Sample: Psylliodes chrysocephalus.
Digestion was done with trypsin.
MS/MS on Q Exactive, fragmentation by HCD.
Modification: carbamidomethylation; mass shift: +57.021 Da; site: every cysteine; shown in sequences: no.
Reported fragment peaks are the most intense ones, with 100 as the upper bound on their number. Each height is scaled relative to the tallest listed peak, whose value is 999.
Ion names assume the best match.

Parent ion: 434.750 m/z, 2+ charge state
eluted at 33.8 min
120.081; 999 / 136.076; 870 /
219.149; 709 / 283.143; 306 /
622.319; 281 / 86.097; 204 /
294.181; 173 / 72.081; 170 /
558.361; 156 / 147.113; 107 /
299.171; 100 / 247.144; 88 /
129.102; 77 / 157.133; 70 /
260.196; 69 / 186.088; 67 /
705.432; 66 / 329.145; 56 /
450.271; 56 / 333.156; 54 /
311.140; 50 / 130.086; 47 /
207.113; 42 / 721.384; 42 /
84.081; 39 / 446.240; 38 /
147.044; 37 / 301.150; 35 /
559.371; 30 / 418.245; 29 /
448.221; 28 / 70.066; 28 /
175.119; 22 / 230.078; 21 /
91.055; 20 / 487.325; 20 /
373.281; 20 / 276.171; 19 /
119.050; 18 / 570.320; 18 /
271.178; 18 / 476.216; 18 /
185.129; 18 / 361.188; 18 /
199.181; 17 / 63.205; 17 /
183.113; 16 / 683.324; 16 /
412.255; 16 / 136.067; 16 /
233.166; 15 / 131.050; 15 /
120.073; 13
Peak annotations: immonium K-17 84.081, immonium L/I 86.097, immonium F 120.081, y1-18 129.102, y1-17 130.086, immonium Y 136.076, y1 147.113, AN internal 186.088, y2 260.196, a2 283.143, ANI internal 299.171, b2 311.140, FAN internal 333.156, y3 373.281, ANII internal 412.255, FANI internal 446.240, y4 487.325, y5 558.361, y6 705.432
Top candidate: YFANIIK
Match probability: 99%
Molecular formula: C43H65N9O10
Monoisotopic mass: 867.4854 Da
Bond coverage: 6 of 6
From protein: AMP deaminase (PSYICH_LOCUS11992, A0A9P0D8Z4)
Residues: 391-397
Another precursor seems to contribute: FVGDGVFK, 2+, precursor 434.73. Ions: b2 247.144, y2 294.181, y4 450.271, b5 476.216, y6 622.319, y7 721.384